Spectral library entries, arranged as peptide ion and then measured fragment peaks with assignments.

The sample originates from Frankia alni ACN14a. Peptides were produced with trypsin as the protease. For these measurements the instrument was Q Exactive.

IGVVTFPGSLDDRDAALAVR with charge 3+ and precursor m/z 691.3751
	171.113[25.88] b2
	175.119[28.03] y1
	201.123[9.29] internal VT
	225.159[11.45]
	235.108[18.82]
	263.102[12.40]
	270.182[29.05] b3
	302.096[7.63]
	385.702[10.42]
	436.257[14.33] y8^2
	451.222[7.44]
	471.268[18.57]
	493.773[24.55] y9^2
	507.175[13.53]
	523.299[63.09]
	570.341[9.23]
	600.382[14.75] y6
	636.388[13.22]
	641.374[17.81]
	642.377[19.49]
	679.857[8.62] y13^2
	719.868[7.42] y14-NH3^2
	728.381[100.00] y14^2
	732.352[7.40]
	754.458[20.52]
	755.462[32.89]
	764.446[20.68]
	801.917[36.99] y15^2
	847.378[11.44]
	852.440[83.20] y16^2
	853.430[35.91]
	854.538[12.41]
	901.438[7.35]
	901.974[48.05] y17^2
	960.461[10.62]
	968.439[9.57]
	980.018[19.49] y19^2
	992.552[12.37]
	1000.504[7.62]
	1097.615[10.35]
Est. probability: 99%

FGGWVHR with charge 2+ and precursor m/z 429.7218
	70.066[8.25]
	72.082[20.42] immonium V
	73.048[5.32]
	86.097[34.33]
	91.058[10.52]
	101.072[4.88]
	110.072[5.99] immonium H
	115.087[5.60]
	120.081[100.00] immonium F
	129.102[5.52]
	136.076[4.44]
	143.118[11.73]
	149.045[6.74]
	157.134[11.35]
	158.093[4.49] y1-NH3
	159.092[10.31] immonium W
	167.056[11.54]
	171.113[12.73]
	175.119[31.96] y1
	177.102[7.86] a2
	185.129[4.38]
	185.165[12.26]
	191.118[28.81]
	205.097[9.12] b2
	284.197[4.30]
	288.203[6.13]
	312.178[9.77] y2
	341.018[7.54]
	349.202[4.14]
	356.188[6.32] y6^2
	359.028[52.83]
	409.220[9.14]
	411.246[11.40] y3
	475.263[12.71]
	524.246[6.34]
	574.332[6.50]
	639.274[11.46]
	654.345[6.07] y5
	687.408[4.05]
	711.368[7.33] y6
Est. probability: 99%